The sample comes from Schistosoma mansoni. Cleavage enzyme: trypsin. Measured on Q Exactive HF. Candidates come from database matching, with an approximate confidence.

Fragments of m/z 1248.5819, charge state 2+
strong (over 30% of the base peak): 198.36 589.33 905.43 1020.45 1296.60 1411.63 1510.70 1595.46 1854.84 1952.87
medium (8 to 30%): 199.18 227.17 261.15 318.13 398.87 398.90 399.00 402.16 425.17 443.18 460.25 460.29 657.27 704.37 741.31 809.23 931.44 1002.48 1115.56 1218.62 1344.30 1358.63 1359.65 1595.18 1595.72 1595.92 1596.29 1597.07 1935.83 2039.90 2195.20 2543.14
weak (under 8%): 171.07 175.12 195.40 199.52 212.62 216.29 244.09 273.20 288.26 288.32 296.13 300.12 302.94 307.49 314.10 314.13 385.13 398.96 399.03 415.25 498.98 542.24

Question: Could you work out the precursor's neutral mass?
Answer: 2495.149 Da [(m/z − 1.00728) × 2].

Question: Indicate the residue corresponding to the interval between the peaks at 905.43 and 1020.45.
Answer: The separation is 115.02, consistent with aspartate (D) at residue mass 115.03.

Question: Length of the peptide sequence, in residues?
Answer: The peptide has 22 residues.

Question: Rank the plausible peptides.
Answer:
1. LITESPDTEVDYLDNSDEATLR (99%)

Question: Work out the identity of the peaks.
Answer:
ion	m/z
y17	1952.87
y12	1411.63
y11	1296.60
y8	905.43
y9	1020.45
y5	589.33
y13	1510.70
a2	199.18
y18	2039.90
internal-TES	318.13
y17-NH3	1935.83
internal-PDTEVD	657.27
b2	227.17
internal-PDTE	443.18
y4	460.29
internal-PDTEV	542.24
internal-SPD	300.12
internal-ESP	314.13
y1	175.12
internal-ESP-H2O	296.13

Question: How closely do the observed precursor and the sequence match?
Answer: The calculated m/z comes out at 1248.5848, for an error of -2.4 ppm.